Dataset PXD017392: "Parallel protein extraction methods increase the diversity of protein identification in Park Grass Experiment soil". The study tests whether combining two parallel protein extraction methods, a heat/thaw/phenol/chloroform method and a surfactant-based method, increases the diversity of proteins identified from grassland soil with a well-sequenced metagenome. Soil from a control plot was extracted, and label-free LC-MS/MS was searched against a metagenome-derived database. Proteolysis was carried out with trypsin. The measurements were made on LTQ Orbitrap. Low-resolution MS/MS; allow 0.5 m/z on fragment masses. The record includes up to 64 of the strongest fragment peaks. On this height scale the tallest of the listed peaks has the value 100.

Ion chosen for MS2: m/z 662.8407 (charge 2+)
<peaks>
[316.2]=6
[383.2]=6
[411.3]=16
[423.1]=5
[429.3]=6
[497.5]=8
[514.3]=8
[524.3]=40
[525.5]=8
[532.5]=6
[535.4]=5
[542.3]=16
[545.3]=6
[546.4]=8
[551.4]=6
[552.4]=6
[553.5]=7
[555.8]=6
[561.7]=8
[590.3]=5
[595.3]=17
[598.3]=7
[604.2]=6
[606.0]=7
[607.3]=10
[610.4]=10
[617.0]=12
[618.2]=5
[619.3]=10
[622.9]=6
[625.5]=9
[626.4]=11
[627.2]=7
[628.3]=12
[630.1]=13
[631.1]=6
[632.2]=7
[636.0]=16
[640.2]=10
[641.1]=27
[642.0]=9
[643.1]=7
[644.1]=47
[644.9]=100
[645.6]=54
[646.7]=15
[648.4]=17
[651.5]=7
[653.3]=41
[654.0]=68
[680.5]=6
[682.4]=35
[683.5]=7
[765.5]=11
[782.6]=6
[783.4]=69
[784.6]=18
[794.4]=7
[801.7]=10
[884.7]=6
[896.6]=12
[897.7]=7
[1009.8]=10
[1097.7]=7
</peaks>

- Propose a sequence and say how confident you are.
  EGEILTSATTFR (near certain, 99%)

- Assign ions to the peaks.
  316.2 is b_3; 411.3 is b_4-H2O; 429.3 is b_4; 514.3 is a_5; 524.3 is y_4; 525.5 is y_4 M+1; 542.3 is b_5; 595.3 is y_5; 654.0 is prec-H2O 2+; 682.4 is y_6; 683.5 is y_6 M+1; 783.4 is y_7; 896.6 is y_8; 897.7 is y_8 M+1

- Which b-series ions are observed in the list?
  b3, b4 and b5.